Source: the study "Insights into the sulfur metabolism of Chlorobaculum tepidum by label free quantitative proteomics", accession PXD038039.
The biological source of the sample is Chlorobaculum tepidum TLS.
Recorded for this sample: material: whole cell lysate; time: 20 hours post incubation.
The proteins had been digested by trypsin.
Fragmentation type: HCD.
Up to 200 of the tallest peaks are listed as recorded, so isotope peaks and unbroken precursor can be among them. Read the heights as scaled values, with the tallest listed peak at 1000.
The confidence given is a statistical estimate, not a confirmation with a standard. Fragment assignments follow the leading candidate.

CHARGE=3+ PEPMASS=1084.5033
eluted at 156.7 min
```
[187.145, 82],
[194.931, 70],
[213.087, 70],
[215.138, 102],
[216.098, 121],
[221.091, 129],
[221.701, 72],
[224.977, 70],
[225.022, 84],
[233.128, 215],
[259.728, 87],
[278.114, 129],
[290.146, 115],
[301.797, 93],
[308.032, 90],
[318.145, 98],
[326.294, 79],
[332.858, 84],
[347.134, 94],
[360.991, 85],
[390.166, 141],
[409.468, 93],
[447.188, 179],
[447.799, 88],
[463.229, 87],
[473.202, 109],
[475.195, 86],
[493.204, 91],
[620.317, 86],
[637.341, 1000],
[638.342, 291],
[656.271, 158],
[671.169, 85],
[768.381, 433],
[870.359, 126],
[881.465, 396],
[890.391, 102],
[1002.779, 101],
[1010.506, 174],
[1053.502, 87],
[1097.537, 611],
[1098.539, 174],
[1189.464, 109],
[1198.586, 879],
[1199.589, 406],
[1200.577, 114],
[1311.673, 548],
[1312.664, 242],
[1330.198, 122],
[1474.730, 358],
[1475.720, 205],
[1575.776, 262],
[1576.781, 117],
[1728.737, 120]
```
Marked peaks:
290.146  y2
637.341  y5
768.381  y6
881.465  y7
1010.506  y8
1097.537  y9
1198.586  y10
1311.673  y11
1474.730  y12
1575.776  y13
221.091  b2
278.114  b3
493.204  b5
656.271  b6
870.359  b8
620.317  y5-NH3
1053.502  y18-NH3++
347.134  b4-H2O
475.195  b5-H2O
187.145  int(LT-CO)
215.138  int(LT)
216.098  int(SQ)
318.145  int(GPY)
390.166  int(PYE)
447.188  int(GPYE)
463.229  int(PHID)
638.342  y5 isotope
1098.539  y9 isotope
1199.589  y10 isotope
1576.781  y13 isotope
Likeliest peptide: YGGSQYVDSTATGPYETYLTSELMPHIDR 99%
Mods: none | Calculated monoisotopic mass: 3250.4765 Da | Mass error: +3.6 ppm | Matched intensity: 74% | From protein: Esterase (CT1208, Q8KD47) | Location: 100-128 | Protein's organism: Chlorobaculum tepidum | Measured neutral mass: 3250.488 Da